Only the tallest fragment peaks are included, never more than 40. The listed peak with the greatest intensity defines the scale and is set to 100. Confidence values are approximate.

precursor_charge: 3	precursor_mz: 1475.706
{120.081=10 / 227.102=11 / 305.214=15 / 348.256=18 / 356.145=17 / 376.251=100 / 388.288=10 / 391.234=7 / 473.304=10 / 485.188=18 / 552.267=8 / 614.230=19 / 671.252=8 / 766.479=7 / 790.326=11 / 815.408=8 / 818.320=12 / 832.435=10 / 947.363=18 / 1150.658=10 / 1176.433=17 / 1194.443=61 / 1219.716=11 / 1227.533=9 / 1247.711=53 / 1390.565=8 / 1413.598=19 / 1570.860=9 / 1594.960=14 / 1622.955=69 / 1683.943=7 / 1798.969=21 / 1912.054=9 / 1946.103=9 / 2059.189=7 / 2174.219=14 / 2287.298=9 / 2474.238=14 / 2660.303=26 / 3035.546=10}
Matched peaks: y11 at 1194.443, y13 at 1390.565, b1 at 376.251, b2 at 473.304, b5 at 766.479, b9 at 1622.955, b12 at 1946.103, b13 at 2059.189, b14 at 2174.219, b15 at 2287.298, b21 at 3035.546, y11-H2O at 1176.433, a1 at 348.256, a9 at 1594.960, internal PE at 227.102, internal PEE at 356.145, internal PPPV at 391.234, internal PEEE at 485.188, internal PPEID at 552.267, internal PEEEE at 614.230, internal PEEEEG at 671.252, Imm-F at 120.081, tag ion at 305.214
Top hit: (tmtpro)-APPPVFYNK(tmtpro)PPEIDITC(cam)WDADPVPEEEEGFEGGD
Confidence in the match: probable, 90%
Close rivals: none
Mods: a TMTpro tag on the N-terminus, a TMTpro tag on K9 and carbamidomethylation on C17
Chemical formula: C188[13C]14H292N40[15N]4O65S
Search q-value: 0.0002
Species: Rattus norvegicus
Measured neutral mass: 4424.096 Da
Order taken from the database: P3-V5, F6-K9, P10-E12, T16-D21, P22-V23, P24-D34

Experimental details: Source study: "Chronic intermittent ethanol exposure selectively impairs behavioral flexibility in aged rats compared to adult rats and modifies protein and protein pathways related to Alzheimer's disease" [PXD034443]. The material is from Rattus norvegicus. The protein sample was treated with trypsin for digestion. Run on Q Exactive HF.